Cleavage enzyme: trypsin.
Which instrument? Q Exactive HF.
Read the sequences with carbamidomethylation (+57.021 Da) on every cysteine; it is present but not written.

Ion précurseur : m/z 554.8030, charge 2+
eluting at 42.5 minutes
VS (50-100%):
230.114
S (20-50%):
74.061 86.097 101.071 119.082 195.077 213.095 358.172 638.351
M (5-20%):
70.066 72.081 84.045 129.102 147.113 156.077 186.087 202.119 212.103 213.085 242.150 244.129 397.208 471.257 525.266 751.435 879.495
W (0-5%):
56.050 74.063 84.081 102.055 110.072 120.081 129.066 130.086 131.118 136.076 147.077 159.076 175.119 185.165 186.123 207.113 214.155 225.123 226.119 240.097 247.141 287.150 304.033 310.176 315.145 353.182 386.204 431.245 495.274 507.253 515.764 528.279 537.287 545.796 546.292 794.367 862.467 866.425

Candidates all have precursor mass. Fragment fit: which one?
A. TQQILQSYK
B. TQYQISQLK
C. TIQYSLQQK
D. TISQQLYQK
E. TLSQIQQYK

A
The counts of b and y ions that match are 10 for A, 3 for B, 1 for C, 1 for D and 2 for E.

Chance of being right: 99%
Labelled peaks:
74.061	a1
84.045	imm(Q-NH3)
84.081	imm(K-NH3)
86.097	imm(L/I)
101.071	imm(Q)
129.102	y1-H2O
130.086	y1-NH3
136.076	imm(Y)
147.113	y1
202.119	a2
212.103	b2-H2O
213.085	b2-NH3
214.155	int(QI-CO)
230.114	b2
242.150	int(QI)
310.176	y2
358.172	b3
397.208	y3
431.245	y7-H2O++
471.257	b4
495.274	y8-H2O++
507.253	y4-H2O
525.266	y4
545.796	precursor-H2O++
546.292	precursor-NH3++
638.351	y5
751.435	y6
862.467	y7-NH3
879.495	y7